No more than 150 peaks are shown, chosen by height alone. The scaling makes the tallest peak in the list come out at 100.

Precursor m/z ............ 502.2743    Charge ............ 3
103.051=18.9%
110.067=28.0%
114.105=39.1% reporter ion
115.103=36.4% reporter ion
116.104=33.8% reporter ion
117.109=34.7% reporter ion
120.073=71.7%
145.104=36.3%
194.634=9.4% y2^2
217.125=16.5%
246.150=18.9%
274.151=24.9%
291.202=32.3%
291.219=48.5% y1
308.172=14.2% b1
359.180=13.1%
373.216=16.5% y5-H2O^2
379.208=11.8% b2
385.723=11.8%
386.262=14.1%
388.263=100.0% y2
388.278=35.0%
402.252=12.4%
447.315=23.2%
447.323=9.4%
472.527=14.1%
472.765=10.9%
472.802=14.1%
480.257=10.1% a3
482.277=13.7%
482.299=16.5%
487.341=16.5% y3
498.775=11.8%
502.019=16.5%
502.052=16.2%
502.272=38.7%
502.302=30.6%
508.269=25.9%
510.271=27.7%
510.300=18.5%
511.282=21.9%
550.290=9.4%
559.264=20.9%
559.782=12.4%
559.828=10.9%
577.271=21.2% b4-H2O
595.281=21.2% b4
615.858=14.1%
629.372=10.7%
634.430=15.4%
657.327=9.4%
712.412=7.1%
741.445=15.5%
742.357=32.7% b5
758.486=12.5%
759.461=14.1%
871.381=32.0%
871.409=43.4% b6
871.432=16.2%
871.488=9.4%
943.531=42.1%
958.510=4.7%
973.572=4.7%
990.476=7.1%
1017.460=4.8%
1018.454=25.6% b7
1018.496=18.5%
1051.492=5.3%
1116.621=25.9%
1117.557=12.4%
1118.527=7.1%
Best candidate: (itraq4)-YAESFEFVPK(itraq4)
Chance of being right: 0.99
Other candidates: nothing close
Molecular formula: C67[13C]6H105N13[15N]2O19; Calculated monoisotopic mass: 1503.7853 Da; Backbone bonds with an ion: 8 of 9; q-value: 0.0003; Protein: T-complex protein 1 subunit theta (CCT8, Q94K05); Position in protein: 444-453; Neutral mass: 1503.801 Da

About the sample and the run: Species: Arabidopsis thaliana. Root membrane proteins were digested with trypsin, labelled with iTRAQ 4-plex and fractionated by SCX. LC-MS/MS ran on a Waters Q-TOF Premier (replicate 1) or an AB SCIEX TripleTOF 5600 (replicates 2 and 3). Recorded for this sample: material: root; fraction: SCX fraction 48. Protease for the digest: trypsin. Run on TripleTOF 5600.